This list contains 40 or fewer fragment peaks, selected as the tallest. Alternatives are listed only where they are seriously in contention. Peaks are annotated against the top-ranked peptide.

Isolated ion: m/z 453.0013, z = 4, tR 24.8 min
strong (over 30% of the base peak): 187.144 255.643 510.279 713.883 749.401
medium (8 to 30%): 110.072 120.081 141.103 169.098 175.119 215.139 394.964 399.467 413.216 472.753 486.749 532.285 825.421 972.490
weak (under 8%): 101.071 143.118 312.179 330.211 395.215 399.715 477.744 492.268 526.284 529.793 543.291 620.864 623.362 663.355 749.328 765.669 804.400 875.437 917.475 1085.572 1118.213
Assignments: {"y1": 175.119, "y2": 312.179, "y4": 510.279, "y4^2": 255.643, "y5": 623.362, "y12^2": 663.355, "y13^2": 713.883, "y15^3": 532.285, "y15^4": 399.467, "b2": 215.139, "b15^2": 749.401, "y3-H2O": 395.215, "y4-H2O": 492.268, "a2": 187.144, "internal-PA-CO": 141.103, "internal-PA": 169.098, "immonium H": 110.072, "immonium F": 120.081, "y15^4+i": 399.715}
Proposed peptides: {"TLPATSRPSAGFLPTHR": "strong"}
Modified residues: none
Formula: C80H129N25O23
Precursor error: +3.7 ppm
Intensity explained: 73%
Source protein: Latent-transforming growth factor beta-binding protein 4 (LTBP4, Q8N2S1)
Species: Homo sapiens
Measured neutral mass: 1807.976 Da

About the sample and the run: The biological material was derived from Homo sapiens. Proteolytic enzyme: trypsin. How were the ions fragmented? By HCD.